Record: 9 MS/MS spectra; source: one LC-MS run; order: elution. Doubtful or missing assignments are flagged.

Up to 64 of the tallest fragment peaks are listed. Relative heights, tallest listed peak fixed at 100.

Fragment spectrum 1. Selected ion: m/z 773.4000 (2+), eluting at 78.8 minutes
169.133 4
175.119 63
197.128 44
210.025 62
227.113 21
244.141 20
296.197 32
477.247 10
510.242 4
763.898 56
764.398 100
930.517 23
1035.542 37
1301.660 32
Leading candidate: SRHESLIAFSNQR as its M+1 isotope, 0.85
Fragment matches:
precursor-H2O²⁺ iso1	764.40
y1	175.12
precursor-H2O²⁺	763.90
y11	1301.66
y8-H2O	930.52
b2-NH3	227.11
b2	244.14
b4	510.24

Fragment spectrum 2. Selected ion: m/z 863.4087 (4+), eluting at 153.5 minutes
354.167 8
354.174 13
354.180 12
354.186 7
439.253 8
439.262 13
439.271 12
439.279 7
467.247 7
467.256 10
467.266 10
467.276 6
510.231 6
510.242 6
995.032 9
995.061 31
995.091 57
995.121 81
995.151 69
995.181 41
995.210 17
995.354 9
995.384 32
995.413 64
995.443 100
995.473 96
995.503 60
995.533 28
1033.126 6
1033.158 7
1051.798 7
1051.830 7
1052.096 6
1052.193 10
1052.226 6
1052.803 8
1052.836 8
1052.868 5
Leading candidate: AGPAGIPTQTAFSQSTRWETLDDDRENGC[Carbamidomethyl]IR as its M+1 isotope, 0.55
Fragment matches:
y25³⁺	995.12
a6	439.27
b5	354.18
b6	467.27
y27³⁺	1051.83
y8²⁺	510.24

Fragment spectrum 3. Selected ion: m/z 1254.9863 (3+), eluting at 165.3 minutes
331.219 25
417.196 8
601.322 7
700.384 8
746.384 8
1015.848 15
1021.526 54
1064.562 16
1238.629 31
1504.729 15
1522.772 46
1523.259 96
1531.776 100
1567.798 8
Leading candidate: VTSEVLAPPANNGDVVVVQTQDDRLIGLDAATGDRR as its M+1 isotope, 0.60
Fragment matches:
y29²⁺	1531.78
y29-NH3²⁺	1523.26
y29-H2O²⁺	1522.77
y2	331.22
b7	700.38
y7	746.38
b4	417.20

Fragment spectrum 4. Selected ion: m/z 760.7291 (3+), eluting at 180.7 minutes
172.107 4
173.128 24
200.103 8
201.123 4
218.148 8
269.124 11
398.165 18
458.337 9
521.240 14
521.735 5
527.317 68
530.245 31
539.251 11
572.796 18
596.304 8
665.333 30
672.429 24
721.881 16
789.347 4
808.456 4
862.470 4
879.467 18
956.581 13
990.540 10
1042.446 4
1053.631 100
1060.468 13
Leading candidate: QASEPGHISTSMPGNIVDVLVK as its M+1 isotope, 0.35 / QATDPGHVSTTMPGNIVDVLVK as its M+1 isotope, 0.10 / QASEPGHVSTTMPGNIVDVLVK as its M+1 isotope, 0.10
Another sequence also explains some of the peaks.
Fragment matches (best match):
y10	1053.63
y10²⁺	527.32
IS-CO internal	173.13
y6	672.43
b4-H2O	398.17
y14-NH3²⁺	721.88
y9	956.58
b3-H2O	269.12
b11-H2O²⁺	539.25
y4	458.34
PGNIVD internal	596.30
b2	200.10
IS internal	201.12
a2	172.11

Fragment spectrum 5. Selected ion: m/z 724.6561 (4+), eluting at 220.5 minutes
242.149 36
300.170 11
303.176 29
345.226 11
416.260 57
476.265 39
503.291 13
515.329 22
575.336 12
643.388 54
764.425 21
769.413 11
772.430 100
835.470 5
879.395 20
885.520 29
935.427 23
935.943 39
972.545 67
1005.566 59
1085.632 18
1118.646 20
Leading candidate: VKVLDAC[Carbamidomethyl]LQPVPGAARGELYIAGVGLAR as its M+2 isotope, 0.55
Fragment matches:
y4	416.26
y7	643.39
IAG internal	242.15
y18²⁺	885.52
y5	515.33

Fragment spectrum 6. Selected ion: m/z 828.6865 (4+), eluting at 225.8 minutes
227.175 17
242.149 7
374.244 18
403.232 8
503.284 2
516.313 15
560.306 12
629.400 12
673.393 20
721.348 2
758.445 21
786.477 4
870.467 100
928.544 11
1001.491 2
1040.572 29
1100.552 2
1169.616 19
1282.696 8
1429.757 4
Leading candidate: AAVAGGVTSLC[Carbamidomethyl]C[Carbamidomethyl]PPQTKPVLDTSAVAELILDR as its M+2 isotope, 0.60
Fragment matches:
y6	758.45
y4	516.31
y5	629.40
y8	928.54
y3	403.23
b3	242.15

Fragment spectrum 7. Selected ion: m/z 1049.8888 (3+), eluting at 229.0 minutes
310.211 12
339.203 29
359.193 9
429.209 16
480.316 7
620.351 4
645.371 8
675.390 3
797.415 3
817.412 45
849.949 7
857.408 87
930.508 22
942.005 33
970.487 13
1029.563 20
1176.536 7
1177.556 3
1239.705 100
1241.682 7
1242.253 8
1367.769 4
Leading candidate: EGAQQLGLQLMDSPTPIQPIVIGDSAQALR as its M+1 isotope, 0.30 / EGAQQIGLQLMDSPTPIQPIVIGDSAQALR as its M+1 isotope, 0.30
The sequence fits with Ile and with Leu.
Fragment matches (best match):
y12	1239.71
y8	817.41
PIQ internal	339.20
y9	930.51
y10	1029.56
PIV internal	310.21
y6	645.37
PIVIG internal	480.32
y13	1367.77
y12²⁺	620.35
b8	797.42
y13-H2O²⁺	675.39

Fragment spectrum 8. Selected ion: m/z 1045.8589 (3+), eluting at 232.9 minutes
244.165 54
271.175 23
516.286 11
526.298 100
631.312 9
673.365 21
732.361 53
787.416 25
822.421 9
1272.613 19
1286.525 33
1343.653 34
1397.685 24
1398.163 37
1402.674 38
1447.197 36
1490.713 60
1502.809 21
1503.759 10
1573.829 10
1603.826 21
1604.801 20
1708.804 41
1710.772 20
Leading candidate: KLVEWMTGEEAQKLFADINQEFPANPK as its M+2 isotope, 0.90
Fragment matches:
y5	526.30
y13	1490.71
y2	244.17
b12	1402.67
y12	1343.65
b6	787.42
y14	1603.83
y6	673.37
y11	1272.61
b14²⁺	822.42

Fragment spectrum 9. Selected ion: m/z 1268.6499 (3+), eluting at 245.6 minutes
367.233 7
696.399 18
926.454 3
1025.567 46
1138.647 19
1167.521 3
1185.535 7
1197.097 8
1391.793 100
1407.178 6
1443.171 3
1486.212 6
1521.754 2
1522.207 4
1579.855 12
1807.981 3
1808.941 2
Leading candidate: IFSGSATTFGSEPNTQASLVDLGMPGVLPVLNEQAVR as its M+1 isotope, 0.30 / IFSGSATTFGSEPNTQASLVDLGMPGVLPVLNQEAVR as its M+1 isotope, 0.30
Another sequence also explains some of the peaks.
Fragment matches (best match):
y13	1391.79
y9	1025.57
y10	1138.65
y13²⁺	696.40
y15	1579.86
b12	1185.54
PGVL internal	367.23
b12-H2O	1167.52

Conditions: The sample was taken from Pseudomonas putida KT2440. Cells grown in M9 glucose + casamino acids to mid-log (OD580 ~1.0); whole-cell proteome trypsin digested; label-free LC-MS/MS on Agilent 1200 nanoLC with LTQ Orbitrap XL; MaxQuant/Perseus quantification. Sample conditions: strain: PaW85 (KT2440 isogenic); material: whole cells; genotype: rluA deletion; medium: M9 glucose + casamino acids; time: mid-log phase. Digestion of the proteins employed trypsin. The instrument in this experiment was LTQ Orbitrap XL.